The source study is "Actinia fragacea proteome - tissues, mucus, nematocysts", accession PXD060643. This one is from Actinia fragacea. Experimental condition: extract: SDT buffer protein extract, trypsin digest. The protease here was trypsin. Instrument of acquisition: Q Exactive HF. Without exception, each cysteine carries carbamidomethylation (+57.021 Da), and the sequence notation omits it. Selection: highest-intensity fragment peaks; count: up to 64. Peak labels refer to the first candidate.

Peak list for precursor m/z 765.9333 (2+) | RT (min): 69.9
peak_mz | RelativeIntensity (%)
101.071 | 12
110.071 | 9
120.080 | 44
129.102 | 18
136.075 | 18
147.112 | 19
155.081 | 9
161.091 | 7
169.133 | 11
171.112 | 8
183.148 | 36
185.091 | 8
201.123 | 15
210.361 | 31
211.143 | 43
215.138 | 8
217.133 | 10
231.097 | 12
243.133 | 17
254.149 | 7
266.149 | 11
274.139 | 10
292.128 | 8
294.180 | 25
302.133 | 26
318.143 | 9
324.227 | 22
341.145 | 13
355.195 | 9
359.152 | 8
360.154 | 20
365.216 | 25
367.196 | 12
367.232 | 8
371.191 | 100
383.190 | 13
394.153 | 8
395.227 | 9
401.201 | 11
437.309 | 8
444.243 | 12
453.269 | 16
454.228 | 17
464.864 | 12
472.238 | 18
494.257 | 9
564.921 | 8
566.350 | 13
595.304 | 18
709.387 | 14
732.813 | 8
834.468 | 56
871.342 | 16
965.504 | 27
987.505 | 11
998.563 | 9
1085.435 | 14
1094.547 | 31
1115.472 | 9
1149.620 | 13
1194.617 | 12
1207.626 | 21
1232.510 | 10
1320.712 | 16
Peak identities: y_1 147.112, y_3 367.196, y_8 834.468, y_9 965.504, y_10 1094.547, y_11 1207.626, y_12 1320.712, y_13++ 709.387, b_2 211.143, b_3 324.227, b_4 437.309, b_5 566.350, y_1-H2O 129.102, a_2 183.148, int(PGV) 254.149, int(PGVT) 355.195, int(PLIE) 453.269, imm(Y) 136.075
Suggested sequence: IPLIEMPGVTIGYK (prob. 0.99)
Formula: C72H119N15O19S | Calculated mass: 1529.8527 Da | Bonds covered: 8 of 13 | Source protein: AP-5 complex subunit mu-1 (LOC116302816, A0A6P8IM35) | Residues the ladder does not order: P7-I11, G12-Y13